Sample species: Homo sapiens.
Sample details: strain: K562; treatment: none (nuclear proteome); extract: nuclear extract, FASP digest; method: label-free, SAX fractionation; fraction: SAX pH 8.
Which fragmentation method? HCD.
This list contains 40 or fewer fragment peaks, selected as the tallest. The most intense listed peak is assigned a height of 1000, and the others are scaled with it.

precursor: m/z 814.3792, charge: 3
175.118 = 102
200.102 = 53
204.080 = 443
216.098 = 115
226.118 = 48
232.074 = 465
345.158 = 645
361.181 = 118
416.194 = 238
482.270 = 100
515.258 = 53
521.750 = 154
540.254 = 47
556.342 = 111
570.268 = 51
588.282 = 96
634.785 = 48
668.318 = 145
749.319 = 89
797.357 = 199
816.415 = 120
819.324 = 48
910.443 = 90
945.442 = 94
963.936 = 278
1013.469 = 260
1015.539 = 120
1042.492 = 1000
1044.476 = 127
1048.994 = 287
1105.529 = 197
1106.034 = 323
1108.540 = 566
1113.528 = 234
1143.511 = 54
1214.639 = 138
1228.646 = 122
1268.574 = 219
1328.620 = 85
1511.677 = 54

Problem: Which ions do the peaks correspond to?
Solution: y1 +R 175.12; y4 +YAM 540.25; y5 +Q 668.32; y6 +E 797.36; y7 +L 910.44; y9 +PT 1108.54; y10 +C[Carbamidomethyl] 1268.57; y10++ 634.79; y16++ 963.94; y17++ +V 1013.47; y18++ +A 1048.99; y19++ +L 1105.53; b2 +C[Carbamidomethyl]A 232.07; b3 +L 345.16; b4 +A 416.19; b5 +V 515.26; a2 204.08; int SQ 216.10; y19++ isotope 1106.03

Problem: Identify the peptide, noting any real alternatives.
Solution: C[Carbamidomethyl]ALAVSQEADKC[Carbamidomethyl]PTLEQYAMR
Confidence in the match: secure, 99%

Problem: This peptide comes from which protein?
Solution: T-complex protein 1 subunit epsilon (CCT5, P48643), residues 429 to 449.

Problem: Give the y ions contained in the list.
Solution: y1, y4, y5, y6, y7, y9, y10, y16, y17, y18 and y19.